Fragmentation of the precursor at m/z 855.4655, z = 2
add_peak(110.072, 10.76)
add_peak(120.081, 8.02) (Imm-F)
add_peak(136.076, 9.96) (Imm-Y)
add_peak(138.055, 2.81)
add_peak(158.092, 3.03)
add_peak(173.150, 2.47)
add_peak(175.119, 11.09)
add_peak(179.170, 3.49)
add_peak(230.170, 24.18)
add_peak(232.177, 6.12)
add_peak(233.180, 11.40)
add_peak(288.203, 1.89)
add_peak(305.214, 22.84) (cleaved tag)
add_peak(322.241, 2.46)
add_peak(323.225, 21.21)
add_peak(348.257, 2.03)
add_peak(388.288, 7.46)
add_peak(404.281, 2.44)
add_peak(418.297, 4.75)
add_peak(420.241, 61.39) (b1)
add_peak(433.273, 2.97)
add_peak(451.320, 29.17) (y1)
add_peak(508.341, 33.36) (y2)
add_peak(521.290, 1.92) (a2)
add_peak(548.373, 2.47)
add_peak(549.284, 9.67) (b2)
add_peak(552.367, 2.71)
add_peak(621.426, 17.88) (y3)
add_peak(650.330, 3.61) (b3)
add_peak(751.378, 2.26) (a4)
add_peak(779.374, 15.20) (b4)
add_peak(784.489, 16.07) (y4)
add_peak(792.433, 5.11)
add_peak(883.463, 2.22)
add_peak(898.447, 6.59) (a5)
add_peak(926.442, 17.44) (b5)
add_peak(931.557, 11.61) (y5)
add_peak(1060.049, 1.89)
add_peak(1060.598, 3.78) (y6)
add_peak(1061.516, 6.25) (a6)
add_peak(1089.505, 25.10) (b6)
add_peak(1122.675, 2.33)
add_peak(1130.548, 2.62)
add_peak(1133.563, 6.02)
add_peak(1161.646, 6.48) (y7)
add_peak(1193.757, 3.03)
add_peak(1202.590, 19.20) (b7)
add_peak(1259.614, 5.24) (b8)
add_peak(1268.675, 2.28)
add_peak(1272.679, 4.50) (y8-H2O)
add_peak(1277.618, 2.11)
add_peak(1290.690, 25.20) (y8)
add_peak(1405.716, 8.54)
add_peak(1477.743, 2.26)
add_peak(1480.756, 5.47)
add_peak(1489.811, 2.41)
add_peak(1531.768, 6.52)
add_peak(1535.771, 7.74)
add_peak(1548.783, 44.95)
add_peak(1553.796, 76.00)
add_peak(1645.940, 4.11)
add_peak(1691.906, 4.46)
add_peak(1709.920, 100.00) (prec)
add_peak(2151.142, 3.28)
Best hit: (+304.21)-N(+0.98)ETEFYLGK(+304.21)
Estimated confidence: 99%
Elemental formula: C66[13C]14H122N12[15N]4O24
Calculated monoisotopic mass: 1708.9169 Da
Precursor error: -0.3 ppm
Explained intensity: 59%
Cleavages seen: 8 of 8
Protein: Large ribosomal subunit protein eL33 (RPL35A, A0A9F3W0L4)
Taxon: Python bivittatus
Precursor neutral mass: 1708.916 Da

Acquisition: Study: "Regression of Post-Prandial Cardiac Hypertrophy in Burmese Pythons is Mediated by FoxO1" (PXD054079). The analysed material came from Python bivittatus. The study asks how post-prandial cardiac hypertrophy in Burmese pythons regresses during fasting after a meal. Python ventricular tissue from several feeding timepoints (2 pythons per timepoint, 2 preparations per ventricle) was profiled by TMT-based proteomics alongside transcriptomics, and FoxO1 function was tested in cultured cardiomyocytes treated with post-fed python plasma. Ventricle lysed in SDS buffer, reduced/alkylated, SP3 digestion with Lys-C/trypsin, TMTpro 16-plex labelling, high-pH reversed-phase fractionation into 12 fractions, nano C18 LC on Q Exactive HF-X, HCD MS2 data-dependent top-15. Sample conditions: material: heart ventricle tissue; mixed: pooled feeding timepoints (TMT multiplex). Protease for the digest: trypsin. Acquisition was done on Q Exactive HF-X. Fragment m/z values are singly charged equivalents where a charge could be assigned, and as recorded otherwise.